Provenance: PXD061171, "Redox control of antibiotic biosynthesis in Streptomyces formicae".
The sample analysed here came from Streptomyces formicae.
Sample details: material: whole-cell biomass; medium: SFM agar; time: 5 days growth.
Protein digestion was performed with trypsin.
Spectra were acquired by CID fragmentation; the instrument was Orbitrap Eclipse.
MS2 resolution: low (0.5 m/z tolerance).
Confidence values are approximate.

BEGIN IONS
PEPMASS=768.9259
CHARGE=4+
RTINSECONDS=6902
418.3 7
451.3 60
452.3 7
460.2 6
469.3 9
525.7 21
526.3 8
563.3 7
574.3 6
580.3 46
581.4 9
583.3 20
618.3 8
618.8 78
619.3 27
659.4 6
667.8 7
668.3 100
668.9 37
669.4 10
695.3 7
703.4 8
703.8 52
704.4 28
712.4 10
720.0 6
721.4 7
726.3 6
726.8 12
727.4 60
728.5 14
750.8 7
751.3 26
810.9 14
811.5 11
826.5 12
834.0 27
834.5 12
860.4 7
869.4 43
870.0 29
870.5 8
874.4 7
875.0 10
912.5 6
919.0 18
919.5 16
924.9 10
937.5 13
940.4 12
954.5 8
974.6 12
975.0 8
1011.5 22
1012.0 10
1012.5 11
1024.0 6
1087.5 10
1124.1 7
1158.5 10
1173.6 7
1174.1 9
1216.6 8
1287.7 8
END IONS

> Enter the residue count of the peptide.
Peptide length = 23 residues.

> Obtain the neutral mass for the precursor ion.
The value is 3071.674 Da, the product of (m/z − 1.00728) and 4.

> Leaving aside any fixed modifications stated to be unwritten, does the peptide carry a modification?
Yes, a TMTpro tag on the N-terminus and a TMTpro tag on K23.

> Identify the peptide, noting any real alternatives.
{"(+304.21)-ITTTTDLDAVADVDIVVEAVFEK(+304.21)": "99%"}

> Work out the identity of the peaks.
[(668.3, "b10++"), (618.8, "b9++"), (451.3, "y1+"), (727.4, "y3+"), (703.8, "b11++"), (580.3, "y2+"), (869.4, "y13++"), (834.0, "y12++"), (919.0, "y14++"), (810.9, "b13++"), (728.5, "y3+ M+1"), (937.5, "b6+"), (974.6, "b16++"), (826.5, "y4+"), (1012.0, "y16++"), (924.9, "b15++"), (1174.1, "b20++"), (469.3, "b6++"), (581.4, "y2+ M+1"), (954.5, "y15++"), (452.3, "y1+ M+1"), (418.3, "b1+"), (721.4, "b4+"), (1124.1, "b19++"), (1024.0, "b17++")]